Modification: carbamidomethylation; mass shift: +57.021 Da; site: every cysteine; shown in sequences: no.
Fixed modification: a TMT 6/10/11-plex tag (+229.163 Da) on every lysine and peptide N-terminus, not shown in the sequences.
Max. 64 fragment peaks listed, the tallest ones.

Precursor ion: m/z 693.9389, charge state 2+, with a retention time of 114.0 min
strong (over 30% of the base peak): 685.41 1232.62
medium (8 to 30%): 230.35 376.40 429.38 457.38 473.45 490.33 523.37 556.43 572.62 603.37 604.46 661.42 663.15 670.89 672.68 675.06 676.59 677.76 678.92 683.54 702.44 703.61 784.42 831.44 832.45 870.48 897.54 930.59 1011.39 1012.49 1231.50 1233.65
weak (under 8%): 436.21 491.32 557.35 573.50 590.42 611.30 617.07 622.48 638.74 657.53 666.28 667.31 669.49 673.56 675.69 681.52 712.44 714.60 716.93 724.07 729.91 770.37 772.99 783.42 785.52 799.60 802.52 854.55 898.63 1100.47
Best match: GGLVEVINK [0.99]
Theoretical neutral mass: 1385.8648 Da; Error: -1.1 ppm; Bond coverage: 6 of 8; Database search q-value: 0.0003; Protein: AT-rich interactive domain-containing protein 3A (ARID3A, Q99856); Residues: 283-291; Measured neutral mass: 1385.863 Da
Explained peaks:
y1 +K 376.40
y2 +N 490.33
y3 +I 603.37
y4 +V 702.44
y5 +E 831.44
y6 +V 930.59
b3 +GGL 457.38
b4 +V 556.43
b6 +EV 784.42
b7 +I 897.54
b5-H2O 667.31
a3 429.38
y2 M+1 491.32
b4 M+1 557.35
y3 M+1 604.46
y4 M+1 703.61
b6 M+1 785.52
y5 M+1 832.45
b7 M+1 898.63

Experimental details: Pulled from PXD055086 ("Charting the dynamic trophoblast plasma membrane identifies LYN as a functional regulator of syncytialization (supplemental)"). The biological material was derived from Homo sapiens. The sample: extract: streptavidin enrichment of proximity-biotinylated plasma membrane proteins. Digestion was done with trypsin. Instrument: Orbitrap Fusion Lumos, CID. Expect fragment mass errors of up to 0.5 m/z.